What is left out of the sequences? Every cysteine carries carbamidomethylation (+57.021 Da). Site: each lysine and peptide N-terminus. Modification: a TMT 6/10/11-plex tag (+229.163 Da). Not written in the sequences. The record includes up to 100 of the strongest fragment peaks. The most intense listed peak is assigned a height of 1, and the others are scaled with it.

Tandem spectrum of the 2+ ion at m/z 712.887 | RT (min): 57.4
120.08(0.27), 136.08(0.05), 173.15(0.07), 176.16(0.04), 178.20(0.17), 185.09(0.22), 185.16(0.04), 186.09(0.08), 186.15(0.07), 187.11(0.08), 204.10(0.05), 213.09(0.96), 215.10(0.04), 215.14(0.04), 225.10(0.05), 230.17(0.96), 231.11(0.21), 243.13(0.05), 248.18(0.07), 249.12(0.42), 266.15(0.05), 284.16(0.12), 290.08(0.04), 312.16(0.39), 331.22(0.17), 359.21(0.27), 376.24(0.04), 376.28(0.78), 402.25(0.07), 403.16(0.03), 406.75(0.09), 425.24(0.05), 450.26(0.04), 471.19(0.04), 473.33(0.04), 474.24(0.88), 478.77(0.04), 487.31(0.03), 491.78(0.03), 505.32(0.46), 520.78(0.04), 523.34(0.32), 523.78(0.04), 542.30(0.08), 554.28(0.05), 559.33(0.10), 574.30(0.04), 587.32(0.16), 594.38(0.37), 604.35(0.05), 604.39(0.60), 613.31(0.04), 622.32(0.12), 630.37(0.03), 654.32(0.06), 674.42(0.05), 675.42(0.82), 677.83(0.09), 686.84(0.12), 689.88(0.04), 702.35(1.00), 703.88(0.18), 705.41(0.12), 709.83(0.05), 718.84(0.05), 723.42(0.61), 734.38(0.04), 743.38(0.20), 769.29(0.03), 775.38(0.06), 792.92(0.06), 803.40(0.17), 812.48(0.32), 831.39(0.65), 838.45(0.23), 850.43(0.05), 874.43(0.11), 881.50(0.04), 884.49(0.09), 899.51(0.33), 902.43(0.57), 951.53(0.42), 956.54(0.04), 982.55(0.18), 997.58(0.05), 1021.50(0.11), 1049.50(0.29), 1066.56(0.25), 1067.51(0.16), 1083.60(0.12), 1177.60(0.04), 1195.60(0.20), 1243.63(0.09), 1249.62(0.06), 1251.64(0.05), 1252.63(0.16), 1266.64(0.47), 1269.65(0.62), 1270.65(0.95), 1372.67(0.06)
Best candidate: EDLDEAFK (confident)
PTMs: only the fixed ones; Chemical formula: C58[13C]8H103N11[15N]2O21; Theoretical neutral mass: 1423.7601 Da; Intensity explained: 45%; Bond coverage: 7 of 7; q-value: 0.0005; Neutral mass: 1423.759 Da; Residues whose order the peaks leave open: none
Peak labels: 120.08 imm(F); 230.17 whole tag; 331.22 a1; 359.21 b1; 376.28 y1; 474.24 b2; 523.34 y2; 559.33 a3; 587.32 b3; 594.38 y3; 702.35 b4; 703.88 prec-H2O++; 705.41 y4-H2O; 723.42 y4; 803.40 a5; 831.39 b5; 838.45 y5; 874.43 a6; 902.43 b6; 951.53 y6; 1021.50 a7; 1049.50 b7; 1066.56 y7

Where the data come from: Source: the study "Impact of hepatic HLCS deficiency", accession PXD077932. Organism of origin: Mus musculus. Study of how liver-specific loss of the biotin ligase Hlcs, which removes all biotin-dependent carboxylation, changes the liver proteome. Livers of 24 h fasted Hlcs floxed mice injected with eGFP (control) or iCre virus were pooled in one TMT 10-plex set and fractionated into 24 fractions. Liver lysed in 8 M urea/TEAB, digested with LysC and trypsin, TMT 10-plex labelled, basic pH reverse-phase fractionation into 24 fractions, each run 2 h on Easy nLC 1200 with Orbitrap Fusion Lumos, HCD MS2. Enzyme: trypsin. MS instrument: Orbitrap Fusion Lumos | fragmentation: HCD.